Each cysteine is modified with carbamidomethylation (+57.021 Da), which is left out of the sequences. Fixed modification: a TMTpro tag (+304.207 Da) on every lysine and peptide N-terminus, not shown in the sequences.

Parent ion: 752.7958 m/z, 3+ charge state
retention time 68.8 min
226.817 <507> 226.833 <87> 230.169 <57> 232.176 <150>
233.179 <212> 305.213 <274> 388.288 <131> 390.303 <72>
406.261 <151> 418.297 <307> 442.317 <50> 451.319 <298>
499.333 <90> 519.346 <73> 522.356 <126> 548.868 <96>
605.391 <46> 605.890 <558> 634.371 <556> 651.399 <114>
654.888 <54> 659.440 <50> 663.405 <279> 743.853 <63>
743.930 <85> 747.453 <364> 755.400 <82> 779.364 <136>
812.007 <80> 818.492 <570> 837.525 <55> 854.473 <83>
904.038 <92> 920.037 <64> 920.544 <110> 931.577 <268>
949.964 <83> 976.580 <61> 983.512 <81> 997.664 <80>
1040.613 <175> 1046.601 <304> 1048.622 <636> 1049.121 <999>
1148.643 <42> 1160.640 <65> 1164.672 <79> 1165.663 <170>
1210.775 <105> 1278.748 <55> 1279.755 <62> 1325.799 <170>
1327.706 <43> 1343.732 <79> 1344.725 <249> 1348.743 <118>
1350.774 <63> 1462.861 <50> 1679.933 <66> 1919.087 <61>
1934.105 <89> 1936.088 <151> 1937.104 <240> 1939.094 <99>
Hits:
  LTDLAIN[+0.9840]NVNKK [50%]
  LTDLALN[+0.9840]NVNKK [50%]
Mass alone cannot separate the I and L versions.
Peaks accounted for (top candidate): y1 at 451.32 | y2++ at 442.32 | y3 at 997.66 | y3++ at 499.33 | y4++ at 548.87 | y5 at 1210.78 | y5++ at 605.89 | y6 at 1325.80 | y6++ at 663.41 | y9++ at 812.01 | y11++ at 920.04 | b1 at 418.30 | b2 at 519.35 | b3 at 634.37 | b4 at 747.45 | b5 at 818.49 | b6 at 931.58 | b7 at 1046.60 | b8 at 1160.64 | y6-NH3++ at 654.89 | a1 at 390.30 | tag ion at 305.21 | y11++ 13C at 920.54

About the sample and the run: The peptides result from digestion with trypsin. Instrument: Orbitrap Fusion Lumos.